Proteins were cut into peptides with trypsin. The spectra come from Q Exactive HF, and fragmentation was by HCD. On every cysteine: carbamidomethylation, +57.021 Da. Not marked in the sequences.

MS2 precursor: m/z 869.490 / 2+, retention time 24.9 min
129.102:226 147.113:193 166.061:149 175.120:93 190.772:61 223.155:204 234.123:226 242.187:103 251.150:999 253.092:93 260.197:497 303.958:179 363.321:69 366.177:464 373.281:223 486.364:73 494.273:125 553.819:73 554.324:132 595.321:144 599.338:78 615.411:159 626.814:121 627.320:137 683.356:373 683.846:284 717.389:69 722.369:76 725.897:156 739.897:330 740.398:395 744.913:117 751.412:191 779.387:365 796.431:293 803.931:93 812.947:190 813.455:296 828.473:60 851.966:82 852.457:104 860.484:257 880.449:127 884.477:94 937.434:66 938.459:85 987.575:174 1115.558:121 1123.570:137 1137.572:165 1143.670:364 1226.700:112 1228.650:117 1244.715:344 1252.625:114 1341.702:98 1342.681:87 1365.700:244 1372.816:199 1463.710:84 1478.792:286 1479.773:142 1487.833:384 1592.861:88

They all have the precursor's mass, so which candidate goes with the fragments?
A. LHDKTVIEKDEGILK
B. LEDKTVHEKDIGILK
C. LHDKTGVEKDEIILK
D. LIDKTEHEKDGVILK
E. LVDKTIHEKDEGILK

C = LHDKTGVEKDEIILK. Matched b and y ions by option: 17 for A, 9 for B, 25 for C, 9 for D and 9 for E.

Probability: 0.99
Interpreted peaks: [(147.113, "y1"), (260.197, "y2"), (373.281, "y3"), (486.364, "y4"), (615.411, "y5"), (987.575, "y8"), (1143.670, "y10"), (1244.715, "y11"), (1372.816, "y12"), (1487.833, "y13"), (812.947, "y14++"), (251.150, "b2"), (366.177, "b3"), (494.273, "b4"), (595.321, "b5"), (751.412, "b7"), (880.449, "b8"), (1123.570, "b10"), (1252.625, "b11"), (626.814, "b11++"), (1365.700, "b12"), (683.356, "b12++"), (1478.792, "b13"), (739.897, "b13++"), (796.431, "b14++"), (129.102, "y1-H2O"), (242.187, "y2-H2O"), (1226.700, "y11-H2O"), (223.155, "a2"), (852.457, "a8"), (860.484, "parent-H2O++"), (253.092, "int HD"), (627.320, "b11++ iso1"), (740.398, "b13++ iso1"), (813.455, "y14++ iso1")]